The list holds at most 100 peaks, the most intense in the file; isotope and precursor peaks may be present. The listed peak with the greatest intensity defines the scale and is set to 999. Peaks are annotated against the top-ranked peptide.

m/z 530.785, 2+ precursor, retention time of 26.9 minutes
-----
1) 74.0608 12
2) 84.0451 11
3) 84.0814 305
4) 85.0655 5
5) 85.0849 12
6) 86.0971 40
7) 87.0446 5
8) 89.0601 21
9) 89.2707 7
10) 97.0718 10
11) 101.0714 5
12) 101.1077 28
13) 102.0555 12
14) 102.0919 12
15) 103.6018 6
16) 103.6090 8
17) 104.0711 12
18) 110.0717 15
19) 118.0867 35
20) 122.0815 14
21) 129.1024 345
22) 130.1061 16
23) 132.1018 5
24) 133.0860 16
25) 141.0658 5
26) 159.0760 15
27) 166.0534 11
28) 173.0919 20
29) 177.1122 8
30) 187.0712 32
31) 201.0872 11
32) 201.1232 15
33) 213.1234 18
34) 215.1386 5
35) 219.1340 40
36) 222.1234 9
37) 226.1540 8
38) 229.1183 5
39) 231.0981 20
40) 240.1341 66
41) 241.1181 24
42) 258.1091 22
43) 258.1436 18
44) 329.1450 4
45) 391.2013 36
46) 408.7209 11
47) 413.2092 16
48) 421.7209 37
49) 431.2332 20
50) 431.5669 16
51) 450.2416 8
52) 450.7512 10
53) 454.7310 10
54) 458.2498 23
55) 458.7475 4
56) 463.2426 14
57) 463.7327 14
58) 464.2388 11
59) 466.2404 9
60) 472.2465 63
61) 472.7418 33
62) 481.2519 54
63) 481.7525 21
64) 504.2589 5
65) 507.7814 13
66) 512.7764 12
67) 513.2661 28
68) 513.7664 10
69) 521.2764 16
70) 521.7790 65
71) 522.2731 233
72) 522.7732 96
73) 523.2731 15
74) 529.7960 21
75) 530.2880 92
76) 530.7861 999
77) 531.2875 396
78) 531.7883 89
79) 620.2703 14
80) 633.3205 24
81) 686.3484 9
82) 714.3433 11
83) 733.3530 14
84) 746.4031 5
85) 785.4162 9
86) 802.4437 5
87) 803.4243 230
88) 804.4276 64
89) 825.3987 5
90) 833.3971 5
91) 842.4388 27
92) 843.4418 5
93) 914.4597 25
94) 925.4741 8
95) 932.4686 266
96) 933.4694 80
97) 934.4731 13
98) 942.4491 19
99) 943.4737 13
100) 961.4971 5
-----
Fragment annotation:
118.09,y1+
219.13,y2+
633.32,y5+
746.40,y6+
803.42,y7+
932.47,y8+
258.14,b2+
842.44,b7+
421.72,b7++
943.47,b8+
472.25,b8++
201.12,y2-H2O+
785.42,y7-H2O+
914.46,y8-H2O+
240.13,b2-H2O+
241.12,b2-NH3+
825.40,b7-NH3+
413.21,b7-NH3++
925.47,b8-H2O+
463.24,b8-H2O++
463.73,b8-NH3++
101.11,a1+
521.78,precursor-H2O++
522.27,precursor-NH3++
530.79,precursor++
159.08,internal EG-CO
187.07,internal EG
231.10,internal ET
74.06,imm. T
84.05,imm. E-H2O
84.08,imm. K-NH3
86.10,imm. L/I
102.06,imm. E
85.08,imm. K-NH3 isotope
464.24,b8-NH3++ isotope
522.77,precursor-NH3++ isotope
523.27,precursor-NH3++ 2nd isotope
531.29,precursor++ isotope
531.79,precursor++ 2nd isotope
804.43,y7+ isotope
843.44,b7+ isotope
933.47,y8+ isotope
934.47,y8+ 2nd isotope
Rank 1: KEGIREETV (confidence 99%)
Modifications: none
Formula: C44H77N13O17
Monoisotopic mass: 1059.5560 Da
Backbone bonds with an ion: 6 of 8
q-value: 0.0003
Source protein: Proteasome subunit beta type-1 (PSMB1, P20618)
Organism: Homo sapiens
Neutral mass: 1059.555 Da
Order not shown by the fragments: R5-E7

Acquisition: Sample organism: Homo sapiens. Sample conditions: strain: HMy2.C1R transfected with HLA-B*40:02; material: B lymphoblastoid cells; extract: HLA class I-bound peptides (W6/32 immunoaffinity, acid elution). Enzyme field: none; sample not digested. MS2 spectra: HCD, acquired on Q Exactive.